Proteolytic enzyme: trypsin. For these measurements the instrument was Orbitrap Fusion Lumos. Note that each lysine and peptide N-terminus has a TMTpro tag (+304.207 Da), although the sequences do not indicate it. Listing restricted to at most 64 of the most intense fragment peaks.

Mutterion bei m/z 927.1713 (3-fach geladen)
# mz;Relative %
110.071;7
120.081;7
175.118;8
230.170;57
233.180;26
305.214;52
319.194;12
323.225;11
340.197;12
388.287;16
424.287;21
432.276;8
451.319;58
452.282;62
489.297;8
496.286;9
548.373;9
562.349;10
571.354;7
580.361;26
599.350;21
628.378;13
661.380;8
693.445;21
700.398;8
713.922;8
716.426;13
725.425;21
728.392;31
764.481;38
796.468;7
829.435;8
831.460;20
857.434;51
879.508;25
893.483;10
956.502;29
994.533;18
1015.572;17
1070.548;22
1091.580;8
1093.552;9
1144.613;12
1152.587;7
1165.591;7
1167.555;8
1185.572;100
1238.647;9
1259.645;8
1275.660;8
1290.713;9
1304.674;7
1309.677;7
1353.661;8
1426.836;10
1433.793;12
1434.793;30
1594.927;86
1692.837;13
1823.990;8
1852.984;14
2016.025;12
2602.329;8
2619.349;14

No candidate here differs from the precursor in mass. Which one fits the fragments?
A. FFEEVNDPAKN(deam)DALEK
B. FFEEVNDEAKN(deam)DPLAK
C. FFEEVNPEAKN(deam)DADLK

The answer is A, FFEEVNDPAKN(deam)DALEK. Matched ions (b and y): 20 for A, 10 for B and 8 for C.

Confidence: 0.99
Explained peaks: y1 +K at 451.32; y2 +E at 580.36; y3 +L at 693.45; y4 +A at 764.48; y5 +D at 879.51; y6 +N(deam) at 994.53; y7 +K at 1426.84; y7++ at 713.92; y9 +PA at 1594.93; y11 +ND at 1823.99; b1 +F at 452.28; b2 +F at 599.35; b3 +E at 728.39; b4 +E at 857.43; b5 +V at 956.50; b6 +N at 1070.55; b7 +D at 1185.57; b9 +PA at 1353.66; b10++ +K at 893.48; b12 +N(deam)D at 2016.03; y2-H2O at 562.35; b7-H2O at 1167.56; a1 at 424.29; a2 at 571.35; a3 at 700.40; a4 at 829.44; int(DPAK) at 716.43; imm(F) at 120.08; whole tag at 305.21